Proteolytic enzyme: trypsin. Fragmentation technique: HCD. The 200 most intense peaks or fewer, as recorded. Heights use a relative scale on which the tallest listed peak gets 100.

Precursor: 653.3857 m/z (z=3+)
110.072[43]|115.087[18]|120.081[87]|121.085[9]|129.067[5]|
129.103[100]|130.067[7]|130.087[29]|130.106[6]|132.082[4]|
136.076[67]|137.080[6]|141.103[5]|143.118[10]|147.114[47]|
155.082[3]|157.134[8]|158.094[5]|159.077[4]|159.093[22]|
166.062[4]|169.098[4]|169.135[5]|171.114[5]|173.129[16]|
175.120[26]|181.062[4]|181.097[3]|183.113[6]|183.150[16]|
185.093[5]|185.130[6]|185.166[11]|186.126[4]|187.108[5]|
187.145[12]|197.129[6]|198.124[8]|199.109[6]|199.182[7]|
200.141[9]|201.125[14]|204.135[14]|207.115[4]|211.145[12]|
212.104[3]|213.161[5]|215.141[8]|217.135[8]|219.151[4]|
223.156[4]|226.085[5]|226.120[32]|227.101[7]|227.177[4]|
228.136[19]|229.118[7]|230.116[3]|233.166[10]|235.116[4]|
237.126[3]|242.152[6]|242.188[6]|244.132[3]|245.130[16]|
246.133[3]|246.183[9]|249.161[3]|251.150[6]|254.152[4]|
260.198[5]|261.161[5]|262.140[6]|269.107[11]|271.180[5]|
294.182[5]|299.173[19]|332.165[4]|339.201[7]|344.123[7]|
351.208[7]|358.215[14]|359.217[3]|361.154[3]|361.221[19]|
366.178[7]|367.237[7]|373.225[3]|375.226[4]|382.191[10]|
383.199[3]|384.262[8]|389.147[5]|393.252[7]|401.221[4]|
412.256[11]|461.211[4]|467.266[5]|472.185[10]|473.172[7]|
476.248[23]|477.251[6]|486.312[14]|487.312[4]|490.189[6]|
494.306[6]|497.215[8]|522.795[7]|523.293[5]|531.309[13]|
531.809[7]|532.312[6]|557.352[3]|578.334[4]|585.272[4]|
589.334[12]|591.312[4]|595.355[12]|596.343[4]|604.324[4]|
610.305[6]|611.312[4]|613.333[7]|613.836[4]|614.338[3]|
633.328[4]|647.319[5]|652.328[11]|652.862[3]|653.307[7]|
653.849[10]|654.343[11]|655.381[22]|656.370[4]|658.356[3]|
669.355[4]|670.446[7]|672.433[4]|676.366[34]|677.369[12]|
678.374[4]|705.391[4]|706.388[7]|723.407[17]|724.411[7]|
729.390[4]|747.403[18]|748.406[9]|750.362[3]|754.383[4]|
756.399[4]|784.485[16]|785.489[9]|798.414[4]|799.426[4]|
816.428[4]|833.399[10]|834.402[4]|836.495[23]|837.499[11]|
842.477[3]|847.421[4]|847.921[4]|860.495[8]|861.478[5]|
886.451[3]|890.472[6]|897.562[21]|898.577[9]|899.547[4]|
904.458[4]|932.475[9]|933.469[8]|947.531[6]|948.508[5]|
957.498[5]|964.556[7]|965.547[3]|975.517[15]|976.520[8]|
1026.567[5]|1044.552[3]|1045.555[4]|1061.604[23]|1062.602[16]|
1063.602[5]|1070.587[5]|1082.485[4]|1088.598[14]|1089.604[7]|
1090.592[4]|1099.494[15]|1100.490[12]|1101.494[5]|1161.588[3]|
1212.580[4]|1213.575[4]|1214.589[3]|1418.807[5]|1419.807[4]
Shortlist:
* GGIALKPFLPQLQTTFVK (confidence 70%)
* GGLALKPFLPQLQTTFVK (confidence 30%)
These differ only by I and L, which have the same mass.
Measured neutral mass: 1957.135 Da
Fragment annotation under the best match: y1-H2O = 129.103; immonium F = 120.081; y1 = 147.114; y1-NH3 = 130.087; y9 = 1061.604; y7 = 836.495; b9 = 897.562; b3 = 228.136; b4 = 299.173; y6 = 723.407; b8 = 784.485; y9 M+1 = 1062.602; int. LKPF = 486.312; int. PFL = 358.215; y9++ = 531.309; y5 = 595.355; y7 M+1 = 837.499; b5 = 412.256; immonium F M+1 = 121.085; b8 M+1 = 785.489; a3 = 200.141; y2 = 246.183; a5 = 384.262; y9-NH3++ = 522.795; y6 M+1 = 724.411; y6-NH3 = 706.388; y8 = 964.556; y9++ M+1 = 531.809; y3 = 393.252; y3++ = 197.129; y4 = 494.306; y9++ M+2 = 532.312; y8-NH3 = 947.531; int. GIA = 242.152; y1-H2O M+1 = 130.106; y9-NH3++ M+1 = 523.293; a4 = 271.180; y9 M+2 = 1063.602; y12 = 1418.807; int. PQLQ = 467.266; y12 M+1 = 1419.807; int. LKPF M+1 = 487.312; y6-H2O = 705.391; int. KPF = 373.225; int. PFL M+1 = 359.217